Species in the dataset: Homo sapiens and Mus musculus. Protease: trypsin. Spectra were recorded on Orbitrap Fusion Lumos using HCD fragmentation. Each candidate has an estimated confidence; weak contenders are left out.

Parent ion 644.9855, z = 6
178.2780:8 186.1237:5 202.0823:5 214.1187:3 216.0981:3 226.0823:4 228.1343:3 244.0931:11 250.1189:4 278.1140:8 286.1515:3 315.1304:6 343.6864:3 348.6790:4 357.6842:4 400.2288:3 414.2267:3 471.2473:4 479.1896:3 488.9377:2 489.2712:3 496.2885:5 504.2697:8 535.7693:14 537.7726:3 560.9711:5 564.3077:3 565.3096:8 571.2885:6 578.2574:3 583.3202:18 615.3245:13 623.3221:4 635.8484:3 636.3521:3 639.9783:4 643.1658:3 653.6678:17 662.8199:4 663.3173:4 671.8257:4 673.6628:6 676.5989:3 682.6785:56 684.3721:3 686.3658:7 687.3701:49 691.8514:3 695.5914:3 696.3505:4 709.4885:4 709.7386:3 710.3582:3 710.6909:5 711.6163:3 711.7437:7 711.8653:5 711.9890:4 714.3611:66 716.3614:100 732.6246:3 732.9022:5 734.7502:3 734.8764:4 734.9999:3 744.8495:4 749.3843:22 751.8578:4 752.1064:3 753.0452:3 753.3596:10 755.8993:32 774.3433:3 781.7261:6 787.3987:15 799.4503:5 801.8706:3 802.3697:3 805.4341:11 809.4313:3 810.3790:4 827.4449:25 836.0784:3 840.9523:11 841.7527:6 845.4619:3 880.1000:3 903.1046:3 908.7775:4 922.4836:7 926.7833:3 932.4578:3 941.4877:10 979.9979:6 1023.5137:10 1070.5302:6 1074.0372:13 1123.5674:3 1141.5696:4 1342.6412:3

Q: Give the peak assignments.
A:
| m/z | ion |
|---|---|
| 687.3701 | y13++ |
| 755.8993 | y14++ +H |
| 504.2697 | y14+++ |
| 805.4341 | y15++ +V |
| 840.9523 | y16++ +A |
| 560.9711 | y16+++ |
| 922.4836 | y17++ +Y |
| 615.3245 | y17+++ |
| 979.9979 | y18++ +D |
| 653.6678 | y18+++ |
| 1023.5137 | y19++ +S |
| 682.6785 | y19+++ |
| 1074.0372 | y20++ +T |
| 716.3614 | y20+++ |
| 1123.5674 | y21++ +V |
| 749.3843 | y21+++ |
| 787.3987 | y22+++ +N |
| 841.7527 | y23+++ +Y |
| 908.7775 | y25+++ +SN |
| 932.4578 | y26+++ +A |
| 286.1515 | b2 +ER |
| 496.2885 | b4 +PI |
| 583.3202 | b5 +S |
| 714.3611 | b6 +M |
| 357.6842 | b6++ |
| 827.4449 | b7 +I |
| 414.2267 | b7++ |
| 941.4877 | b8 +N |
| 471.2473 | b8++ |
| 1070.5302 | b9 +E |
| 535.7693 | b9++ |
| 1141.5696 | b10 +A |
| 571.2885 | b10++ |
| 1342.6412 | b12 +SN |
| 671.8257 | b12++ |
| 753.3596 | b13++ +Y |
| 810.3790 | b14++ +N |
| 845.4619 | y8-NH3 |
| 565.3096 | b5-H2O |
| 696.3505 | b6-H2O |
| 348.6790 | b6-H2O++ |
| 809.4313 | b7-H2O |
| 662.8199 | b12-H2O++ |
| 663.3173 | b12-NH3++ |
| 744.8495 | b13-NH3++ |
| 801.8706 | b14-NH3++ |
| 686.3658 | a6 |
| 799.4503 | a7 |
| 186.1237 | internal-NV-CO |
| 202.0823 | internal-SN |
| 214.1187 | internal-NV |
| 216.0981 | internal-NE-CO |
| 226.0823 | internal-NE-H2O |
| 228.1343 | internal-IN |
| 244.0931 | internal-NE |
| 250.1189 | internal-NY-CO |
| 278.1140 | internal-NY |
| 315.1304 | internal-NEA |
| 479.1896 | internal-SNYN |
| 802.3697 | b14-NH3++ isotope |

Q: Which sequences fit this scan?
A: ERPISMINEASNYNVTSDYAVHPMSPVGRTSRASK
Confidence: 0.99